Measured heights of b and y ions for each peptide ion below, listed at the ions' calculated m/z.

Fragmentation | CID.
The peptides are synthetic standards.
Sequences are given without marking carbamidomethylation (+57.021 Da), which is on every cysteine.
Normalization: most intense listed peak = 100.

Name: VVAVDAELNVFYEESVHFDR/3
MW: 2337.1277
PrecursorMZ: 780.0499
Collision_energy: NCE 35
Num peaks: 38
270.181 24 b3
287.640 1 y4++
290.146 1 y2
337.174 1 y5++
369.250 16 b4
380.690 2 y6++
437.214 4 y3
445.212 1 y7++
484.277 10 b5
509.733 1 y8++
555.314 6 b6
574.273 10 y4
591.265 6 y9++
664.799 15 y10++
673.342 4 y5
684.356 10 b7
714.333 68 y11++
760.374 11 y6
771.355 30 y12++
797.440 7 b8
827.897 64 y13++
889.416 4 y7
892.418 75 y14++
911.483 3 b9
927.936 100 y15++
951.468 1 b17++
1010.552 4 b10
1018.459 4 y8
1082.515 2 b19++
1157.620 2 b11
1181.522 4 y9
1320.683 1 b12
1328.591 5 y10
1427.659 1 y11
1541.702 1 y12
1578.769 1 b14
1783.829 1 y14
1901.928 1 b17

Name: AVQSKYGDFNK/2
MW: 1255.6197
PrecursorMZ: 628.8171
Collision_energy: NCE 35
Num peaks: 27
171.113 1 b2
261.156 8 y2
299.171 15 b3
339.184 1 b6++
372.172 1 y6++
386.203 13 b4
408.224 67 y3
425.209 1 b8++
436.219 2 y7++
479.735 4 y8++
498.743 1 b9++
514.298 9 b5
523.251 8 y4
543.764 57 y9++
555.764 1 b10++
580.273 41 y5
593.299 23 y10++
677.362 16 b6
734.383 4 b7
743.336 100 y6
849.410 61 b8
871.431 24 y7
958.463 67 y8
996.479 8 b9
1086.521 22 y9
1110.521 11 b10
1185.590 1 y10

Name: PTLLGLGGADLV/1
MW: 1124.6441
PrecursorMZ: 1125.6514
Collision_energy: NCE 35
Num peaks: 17
346.197 1 y3
417.234 1 y4
425.276 5 b4
474.256 1 y5
482.297 6 b5
531.277 3 y6
595.381 25 b6
644.361 6 y7
652.403 10 b7
701.383 22 y8
709.424 6 b8
780.461 26 b9
814.467 17 y9
895.488 100 b10
927.551 15 y10
1008.572 86 b11
1028.599 1 y11

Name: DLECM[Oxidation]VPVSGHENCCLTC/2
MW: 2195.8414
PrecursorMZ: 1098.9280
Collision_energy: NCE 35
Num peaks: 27
358.161 1 b3
393.180 1 y3
518.192 5 b4
553.211 5 y4
619.223 1 y10++
621.268 3 b11++
665.227 10 b5
668.758 1 y11++
713.242 4 y5
717.284 2 y12++
742.811 2 b13++
764.295 54 b6
766.818 2 y13++
822.826 5 b14++
827.284 5 y6
840.336 1 y14++
861.348 6 b7
902.841 9 b15++
920.351 40 y15++
956.327 6 y7
959.384 42 b16++
960.417 39 b8
984.872 22 y16++
1009.907 100 b17++
1041.415 20 y17++
1047.448 18 b9
1104.470 1 b10